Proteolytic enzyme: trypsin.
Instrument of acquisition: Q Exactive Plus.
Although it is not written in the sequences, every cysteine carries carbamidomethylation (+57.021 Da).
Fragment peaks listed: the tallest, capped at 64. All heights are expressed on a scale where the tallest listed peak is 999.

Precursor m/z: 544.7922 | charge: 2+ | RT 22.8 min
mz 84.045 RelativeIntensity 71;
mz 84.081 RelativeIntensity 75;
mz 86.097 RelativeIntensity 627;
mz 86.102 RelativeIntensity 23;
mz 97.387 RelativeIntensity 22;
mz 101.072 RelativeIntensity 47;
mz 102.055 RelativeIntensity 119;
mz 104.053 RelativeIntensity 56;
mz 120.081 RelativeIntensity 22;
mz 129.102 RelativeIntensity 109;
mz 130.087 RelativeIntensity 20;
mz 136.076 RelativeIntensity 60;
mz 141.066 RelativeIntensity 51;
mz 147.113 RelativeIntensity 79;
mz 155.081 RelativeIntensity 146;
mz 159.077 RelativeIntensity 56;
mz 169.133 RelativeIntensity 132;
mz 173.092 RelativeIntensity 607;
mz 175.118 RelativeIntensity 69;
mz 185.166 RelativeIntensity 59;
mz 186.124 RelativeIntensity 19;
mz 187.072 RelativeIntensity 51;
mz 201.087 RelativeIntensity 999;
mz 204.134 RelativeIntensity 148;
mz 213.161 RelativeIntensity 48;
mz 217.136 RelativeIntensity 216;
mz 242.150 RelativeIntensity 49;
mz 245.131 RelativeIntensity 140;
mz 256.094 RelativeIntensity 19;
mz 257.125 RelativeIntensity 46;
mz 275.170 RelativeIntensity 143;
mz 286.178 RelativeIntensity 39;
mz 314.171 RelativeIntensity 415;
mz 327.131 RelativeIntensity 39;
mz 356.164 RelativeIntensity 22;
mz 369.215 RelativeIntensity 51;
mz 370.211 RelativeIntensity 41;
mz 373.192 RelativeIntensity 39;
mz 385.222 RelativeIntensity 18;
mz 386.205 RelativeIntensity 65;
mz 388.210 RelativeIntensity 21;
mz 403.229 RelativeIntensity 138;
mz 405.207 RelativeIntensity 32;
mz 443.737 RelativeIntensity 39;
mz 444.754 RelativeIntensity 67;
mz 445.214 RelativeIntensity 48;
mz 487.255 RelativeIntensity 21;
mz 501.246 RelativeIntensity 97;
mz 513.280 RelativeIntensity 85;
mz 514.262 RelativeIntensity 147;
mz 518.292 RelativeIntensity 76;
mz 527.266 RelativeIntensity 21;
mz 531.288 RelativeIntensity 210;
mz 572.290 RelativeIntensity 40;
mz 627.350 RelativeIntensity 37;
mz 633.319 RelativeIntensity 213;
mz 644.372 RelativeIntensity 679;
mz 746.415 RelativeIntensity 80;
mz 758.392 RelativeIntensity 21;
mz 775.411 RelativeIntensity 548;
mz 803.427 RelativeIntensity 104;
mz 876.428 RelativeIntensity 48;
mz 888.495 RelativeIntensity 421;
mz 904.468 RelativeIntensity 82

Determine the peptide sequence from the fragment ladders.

Precursor: m/z 544.7922; charge: 2+; neutral mass: 1087.570 Da.

y ions read from the C-terminal end; the starting point is water plus a proton (19.018):
y1 147.113: +128.095 = K
y2 204.134: +57.021 = G
y3 275.170: +71.036 = A
y4 403.229: +128.059 = Q
y5 531.288: +128.059 = Q
y6 644.372: +113.084 = L/I
y7 775.411: +131.039 = M
y8 888.495: +113.084 = L/I
Between the last y ion and the whole peptide (MH+): 200.08 = possibly A + E

Stepping through the b ions from the N-terminus, beginning from a proton (1.007):
b2 201.087: +200.080 = possibly A + E
b3 314.171: +113.084 = L/I
b4 445.214: +131.043 = M

So far the sequence reads [200.080]LMLQQAGK, with masses in place of the unread parts. L is written for L/I.

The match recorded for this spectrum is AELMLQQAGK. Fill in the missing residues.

200.080 Da is AE, whose residues add up to 200.080.
Its calculated mass is 1087.570 Da, and the precursor gives 1087.570.

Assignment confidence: 0.99
Labelled peaks: immonium E-H2O 84.045 | immonium K-NH3 84.081 | immonium L/I 86.097 | immonium Q 101.072 | immonium E 102.055 | immonium M 104.053 | y1-H2O 129.102 | y1-NH3 130.087 | y1 147.113 | a2 173.092 | y2-H2O 186.124 | b2 201.087 | y2 204.134 | int(LM-CO) 217.136 | int(LQ) 242.150 | int(LM) 245.131 | int(QQ) 257.125 | y3 275.170 | a3 286.178 | b3 314.171 | int(MLQ) 373.192 | y4-H2O 385.222 | y4-NH3 386.205 | y7^2+ 388.210 | y4 403.229 | y8^2+ 444.754 | b4 445.214 | int(ELML) 487.255 | int(MLQQ) 501.246 | y5-NH3 514.262 | y5 531.288 | y6-NH3 627.350 | y6 644.372 | y7-NH3 758.392 | y7 775.411 | y8 888.495
Likely also present: ADTGLDLTER, 2+, precursor 545.77. Ions: y1 175.118 | b2 187.072 | y3 405.207 | y4 518.292 | y5 633.319 | y7 803.427 | y8 904.468